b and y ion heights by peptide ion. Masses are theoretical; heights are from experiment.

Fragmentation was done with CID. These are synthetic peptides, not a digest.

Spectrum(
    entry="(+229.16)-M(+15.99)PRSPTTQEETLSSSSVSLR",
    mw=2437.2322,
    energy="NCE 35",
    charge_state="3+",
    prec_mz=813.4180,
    mz_values=np.array([701.845, 735.400, 752.369, 822.432, 935.516, 1031.524, 1032.510, 1036.563]),
    intensity_values=np.array([67, 67, 67, 100, 33, 67, 67, 67]),
    label=["b10(2+)", "y7", "b11(2+)", "y8", "y9", "y19(2+)", "b17(2+)", "y10"]
)

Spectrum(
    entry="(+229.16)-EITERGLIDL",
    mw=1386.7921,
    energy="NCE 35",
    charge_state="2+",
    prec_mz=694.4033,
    mz_values=np.array([359.213, 429.748, 458.759, 472.297, 514.801, 571.343, 573.345, 628.856, 686.420, 702.387, 916.510, 1029.594]),
    intensity_values=np.array([3, 4, 1, 2, 5, 9, 2, 100, 2, 3, 2, 4]),
    label=["b1", "b5(2+)", "y8(2+)", "b2", "b7(2+)", "b8(2+)", "b3", "b9(2+)", "y6", "b4", "y8", "y9"]
)

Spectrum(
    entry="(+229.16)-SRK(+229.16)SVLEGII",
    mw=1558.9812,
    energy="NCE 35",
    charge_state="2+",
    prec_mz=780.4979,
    mz_values=np.array([317.202, 431.250, 473.303, 508.834, 544.334, 565.377, 622.400, 629.898, 643.403, 658.409, 714.951, 730.435, 1016.662, 1087.692, 1129.746, 1243.794, 1258.788, 1315.810]),
    intensity_values=np.array([2, 4, 2, 10, 3, 14, 3, 96, 2, 75, 100, 5, 3, 4, 4, 1, 2, 3]),
    label=["b1", "y4", "b2", "b5(2+)", "y5", "b6(2+)", "y9(2+)", "b7(2+)", "y6", "b8(2+)", "b9(2+)", "y7", "b5", "y8", "b6", "y9", "b7", "b8"]
)

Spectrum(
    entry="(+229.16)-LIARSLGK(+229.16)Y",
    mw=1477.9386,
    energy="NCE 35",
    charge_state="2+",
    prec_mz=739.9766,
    mz_values=np.array([342.242, 343.254, 385.758, 456.338, 470.811, 476.793, 512.311, 527.375, 539.339, 568.853, 596.361, 649.440, 683.477, 709.445, 770.509, 796.477, 883.593, 940.614, 952.578, 1023.615, 1136.699]),
    intensity_values=np.array([2, 29, 3, 26, 2, 4, 4, 12, 11, 6, 28, 100, 25, 48, 7, 54, 9, 8, 7, 18, 25]),
    label=["b4(2+)", "b1", "b5(2+)", "b2", "b7(2+)", "y6(2+)", "y7(2+)", "b3", "y2", "y8(2+)", "y3", "b8(2+)", "b4", "y4", "b5", "y5", "b6", "b7", "y6", "y7", "y8"]
)

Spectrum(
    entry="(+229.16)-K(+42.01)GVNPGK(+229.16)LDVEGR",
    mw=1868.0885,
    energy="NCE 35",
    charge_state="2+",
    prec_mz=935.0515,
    mz_values=np.array([344.685, 361.183, 400.276, 457.297, 460.251, 551.825, 556.366, 575.278, 591.374, 600.351, 647.916, 657.372, 670.409, 688.362, 705.429, 706.907, 735.417, 754.964, 767.461, 819.485, 824.483, 847.996, 1045.620, 1102.642, 1181.741, 1199.695, 1294.825, 1313.737, 1409.852, 1412.806, 1469.827, 1508.920, 1637.963, 1694.984]),
    intensity_values=np.array([1, 3, 29, 21, 73, 1, 24, 10, 7, 9, 6, 8, 79, 12, 53, 3, 18, 11, 6, 22, 5, 22, 5, 14, 25, 77, 11, 32, 100, 7, 35, 5, 25, 10]),
    label=["y6(2+)", "y3", "b1", "b2", "y4", "y8(2+)", "b3", "y5", "b7(2+)", "y9(2+)", "b8(2+)", "y10(2+)", "b4", "y6", "b9(2+)", "y11(2+)", "y12(2+)", "b10(2+)", "b5", "b11(2+)", "b6", "b12(2+)", "y7", "y8", "b7", "y9", "b8", "y10", "b9", "y11", "y12", "b10", "b11", "b12"]
)

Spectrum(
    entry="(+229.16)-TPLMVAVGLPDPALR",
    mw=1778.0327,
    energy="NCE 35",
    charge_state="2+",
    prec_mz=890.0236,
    mz_values=np.array([331.218, 456.293, 541.355, 668.373, 672.395, 771.464, 781.457, 838.478, 842.501, 937.547, 941.569, 998.591, 1008.584, 1107.652, 1111.675, 1238.693, 1323.754, 1448.829, 1604.928]),
    intensity_values=np.array([8, 100, 4, 8, 11, 13, 5, 13, 14, 6, 21, 13, 13, 7, 29, 4, 67, 30, 1]),
    label=["b1", "y4", "b3", "y6", "b4", "b5", "y7", "y8", "b6", "y9", "b7", "b8", "y10", "y11", "b9", "y12", "b11", "y14", "b14"]
)

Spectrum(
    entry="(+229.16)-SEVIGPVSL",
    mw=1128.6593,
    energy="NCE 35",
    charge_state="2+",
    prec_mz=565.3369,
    mz_values=np.array([219.134, 415.255, 446.245, 472.277, 545.313, 585.361, 658.397, 684.429, 715.419, 911.540, 998.572]),
    intensity_values=np.array([33, 14, 8, 80, 47, 39, 100, 4, 24, 88, 4]),
    label=["y2", "y4", "b2", "y5", "b3", "y6", "b4", "y7", "b5", "b7", "b8"]
)

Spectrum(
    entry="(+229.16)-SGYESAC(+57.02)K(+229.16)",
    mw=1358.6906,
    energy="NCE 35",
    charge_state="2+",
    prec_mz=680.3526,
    mz_values=np.array([317.202, 347.691, 374.224, 376.276, 522.255, 536.306, 537.287, 607.344, 666.330, 694.376, 753.362, 823.418, 824.399, 984.429, 986.481, 1043.503]),
    intensity_values=np.array([18, 1, 13, 35, 5, 51, 40, 40, 92, 100, 32, 45, 37, 22, 23, 47]),
    label=["b1", "y4(2+)", "b2", "y1", "y7(2+)", "y2", "b3", "y3", "b4", "y4", "b5", "y5", "b6", "b7", "y6", "y7"]
)